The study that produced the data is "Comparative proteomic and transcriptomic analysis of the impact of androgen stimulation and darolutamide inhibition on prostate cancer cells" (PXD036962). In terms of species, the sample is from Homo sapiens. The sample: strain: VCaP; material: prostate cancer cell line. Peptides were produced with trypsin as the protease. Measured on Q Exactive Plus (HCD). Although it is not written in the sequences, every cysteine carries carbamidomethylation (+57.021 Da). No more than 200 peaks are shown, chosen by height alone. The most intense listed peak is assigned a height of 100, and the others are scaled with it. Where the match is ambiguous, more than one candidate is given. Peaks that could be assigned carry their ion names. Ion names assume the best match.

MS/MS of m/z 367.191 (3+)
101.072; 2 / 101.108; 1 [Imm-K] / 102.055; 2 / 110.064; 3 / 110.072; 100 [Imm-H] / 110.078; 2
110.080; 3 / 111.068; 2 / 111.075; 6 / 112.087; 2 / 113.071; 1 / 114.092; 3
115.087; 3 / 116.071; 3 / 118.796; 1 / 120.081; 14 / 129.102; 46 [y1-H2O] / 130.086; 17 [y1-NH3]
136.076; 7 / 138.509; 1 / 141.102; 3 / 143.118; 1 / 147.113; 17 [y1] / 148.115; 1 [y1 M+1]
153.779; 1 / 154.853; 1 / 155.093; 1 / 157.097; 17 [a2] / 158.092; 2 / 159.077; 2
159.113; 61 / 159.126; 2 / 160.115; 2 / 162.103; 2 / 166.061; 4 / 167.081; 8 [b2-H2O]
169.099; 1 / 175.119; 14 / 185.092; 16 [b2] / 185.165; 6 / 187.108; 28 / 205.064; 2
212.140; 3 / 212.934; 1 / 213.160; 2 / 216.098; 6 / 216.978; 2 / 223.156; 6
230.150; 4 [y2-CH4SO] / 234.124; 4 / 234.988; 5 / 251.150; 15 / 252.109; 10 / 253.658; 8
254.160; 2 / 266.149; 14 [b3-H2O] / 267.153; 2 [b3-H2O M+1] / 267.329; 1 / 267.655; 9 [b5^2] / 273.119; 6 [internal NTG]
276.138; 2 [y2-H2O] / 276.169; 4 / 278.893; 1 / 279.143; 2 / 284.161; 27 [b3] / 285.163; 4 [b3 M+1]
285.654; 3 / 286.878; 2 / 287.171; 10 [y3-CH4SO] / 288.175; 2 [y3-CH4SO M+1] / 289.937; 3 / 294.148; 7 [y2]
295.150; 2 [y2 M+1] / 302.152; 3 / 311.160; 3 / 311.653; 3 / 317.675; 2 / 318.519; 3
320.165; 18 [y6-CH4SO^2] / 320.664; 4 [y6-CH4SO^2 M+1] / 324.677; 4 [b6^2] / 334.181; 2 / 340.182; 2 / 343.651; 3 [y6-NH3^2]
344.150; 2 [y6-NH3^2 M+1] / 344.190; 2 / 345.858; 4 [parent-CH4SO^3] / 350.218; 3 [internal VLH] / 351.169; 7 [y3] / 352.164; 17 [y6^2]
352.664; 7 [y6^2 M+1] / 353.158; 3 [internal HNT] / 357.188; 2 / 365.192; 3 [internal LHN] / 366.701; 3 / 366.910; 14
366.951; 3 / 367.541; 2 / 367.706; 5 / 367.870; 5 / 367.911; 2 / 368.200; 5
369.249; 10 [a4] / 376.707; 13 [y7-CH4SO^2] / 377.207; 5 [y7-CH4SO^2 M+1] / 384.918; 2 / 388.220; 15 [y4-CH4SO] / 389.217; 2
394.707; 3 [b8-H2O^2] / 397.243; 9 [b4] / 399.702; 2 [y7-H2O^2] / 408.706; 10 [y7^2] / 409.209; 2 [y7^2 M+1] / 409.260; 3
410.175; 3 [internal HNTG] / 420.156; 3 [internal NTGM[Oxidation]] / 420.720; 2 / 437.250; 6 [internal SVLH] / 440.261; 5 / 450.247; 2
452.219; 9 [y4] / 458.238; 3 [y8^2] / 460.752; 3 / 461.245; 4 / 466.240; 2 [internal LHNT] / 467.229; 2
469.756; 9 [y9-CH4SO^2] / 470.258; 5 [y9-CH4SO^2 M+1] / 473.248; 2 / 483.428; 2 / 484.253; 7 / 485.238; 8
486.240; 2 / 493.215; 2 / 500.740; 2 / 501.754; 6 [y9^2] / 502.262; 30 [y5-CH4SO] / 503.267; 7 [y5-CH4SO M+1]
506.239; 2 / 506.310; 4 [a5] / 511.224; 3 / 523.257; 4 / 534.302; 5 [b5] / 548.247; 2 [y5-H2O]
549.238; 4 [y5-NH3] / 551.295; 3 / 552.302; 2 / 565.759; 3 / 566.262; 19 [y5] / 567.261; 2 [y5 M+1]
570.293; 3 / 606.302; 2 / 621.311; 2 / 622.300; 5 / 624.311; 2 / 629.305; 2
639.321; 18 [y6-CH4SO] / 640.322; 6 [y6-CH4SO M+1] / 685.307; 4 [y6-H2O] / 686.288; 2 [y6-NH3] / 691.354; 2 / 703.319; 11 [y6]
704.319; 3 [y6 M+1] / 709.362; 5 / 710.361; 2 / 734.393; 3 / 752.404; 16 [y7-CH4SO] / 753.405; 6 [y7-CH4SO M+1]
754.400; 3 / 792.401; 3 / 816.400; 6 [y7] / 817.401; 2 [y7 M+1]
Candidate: PSVLHNTGM[Oxidation]K
Conf.: confident, 99%
Molecular formula: C46H78N14O15S
Theoretical neutral mass: 1098.5492 Da
Intensity explained: 60%
Protein match: Nuclear receptor corepressor 2 (NCOR2, Q9Y618)
Residues: 1872-1881
Protein's organism: Homo sapiens